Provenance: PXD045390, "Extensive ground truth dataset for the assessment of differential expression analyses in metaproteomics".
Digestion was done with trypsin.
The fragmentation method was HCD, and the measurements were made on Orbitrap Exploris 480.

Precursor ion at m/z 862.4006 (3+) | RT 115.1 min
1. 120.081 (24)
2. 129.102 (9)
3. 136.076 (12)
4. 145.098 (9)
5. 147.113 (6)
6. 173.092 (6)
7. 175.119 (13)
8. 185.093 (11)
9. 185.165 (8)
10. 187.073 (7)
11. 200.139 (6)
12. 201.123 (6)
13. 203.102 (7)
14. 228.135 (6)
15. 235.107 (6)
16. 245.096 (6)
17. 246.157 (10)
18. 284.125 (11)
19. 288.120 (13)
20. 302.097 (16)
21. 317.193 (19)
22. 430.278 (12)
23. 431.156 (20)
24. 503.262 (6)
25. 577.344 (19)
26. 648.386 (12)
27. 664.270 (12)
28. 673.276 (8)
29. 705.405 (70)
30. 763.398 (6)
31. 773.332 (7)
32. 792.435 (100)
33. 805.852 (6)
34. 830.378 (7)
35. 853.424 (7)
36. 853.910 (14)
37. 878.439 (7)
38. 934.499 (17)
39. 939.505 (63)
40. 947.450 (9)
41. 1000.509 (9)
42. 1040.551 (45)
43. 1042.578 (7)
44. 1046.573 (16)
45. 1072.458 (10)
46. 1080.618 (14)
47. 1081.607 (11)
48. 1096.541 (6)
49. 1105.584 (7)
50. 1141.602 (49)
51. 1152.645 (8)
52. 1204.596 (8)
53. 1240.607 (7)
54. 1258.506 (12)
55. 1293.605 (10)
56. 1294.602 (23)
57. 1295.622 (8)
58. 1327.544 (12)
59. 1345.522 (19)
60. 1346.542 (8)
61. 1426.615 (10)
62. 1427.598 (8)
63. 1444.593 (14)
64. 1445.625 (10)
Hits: {"ADDAGTAAHFDADSVTTFSGAFLAAR": "firm, 99%"}
Precursor mass error: -1.2 ppm | Bonds covered: 16 of 25 | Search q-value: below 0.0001 | Order taken from the database: A1-D2, A4-A8, H9-D13
Peak assignments: 120.081 -> imm F; 145.098 -> int. TA-CO; 173.092 -> int. TA; 175.119 -> y1; 185.093 -> int. TT-H2O; 187.073 -> b2; 201.123 -> int. VT; 203.102 -> int. TT; 235.107 -> int. FS; 246.157 -> y2; 302.097 -> b3; 317.193 -> y3; 430.278 -> y4; 577.344 -> y5; 648.386 -> y6; 664.270 -> b14-H2O(2+); 673.276 -> b8; 705.405 -> y7; 773.332 -> b16(2+); 792.435 -> y8; 939.505 -> y9; 1040.551 -> y10; 1141.602 -> y11; 1258.506 -> b13; 1327.544 -> b14-H2O; 1345.522 -> b14; 1444.593 -> b15